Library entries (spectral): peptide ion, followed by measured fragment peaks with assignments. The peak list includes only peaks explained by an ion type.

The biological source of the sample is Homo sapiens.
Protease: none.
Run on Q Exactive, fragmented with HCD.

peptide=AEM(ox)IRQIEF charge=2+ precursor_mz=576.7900
  84.045   13 [imm E-H2O]
  86.097   100 [imm L/I]
  101.072   6 [imm Q]
  102.055   28 [imm E]
  120.081   56 [imm F]
  166.086   43 [y1+]
  173.092   27 [a2+]
  201.087   29 [b2+]
  215.140   5 [internal IE-CO]
  243.134   11 [internal IE]
  277.118   47 [y2-H2O+]
  295.129   5 [y2+]
  348.122   10 [b3+]
  373.186   20 [b6++]
  429.729   5 [b7++]
  461.202   6 [b4+]
  527.290   5 [internal RQIE]
  617.307   9 [b5+]
  692.375   13 [y5+]
  745.365   30 [b6+]
  805.463   13 [y6+]
  830.457   13 [a7+]
  858.450   33 [b7+]
  888.495   6 [y7-CH4SO+]
  952.496   16 [y7+]
  987.493   24 [b8+]
Estimated confidence: 99%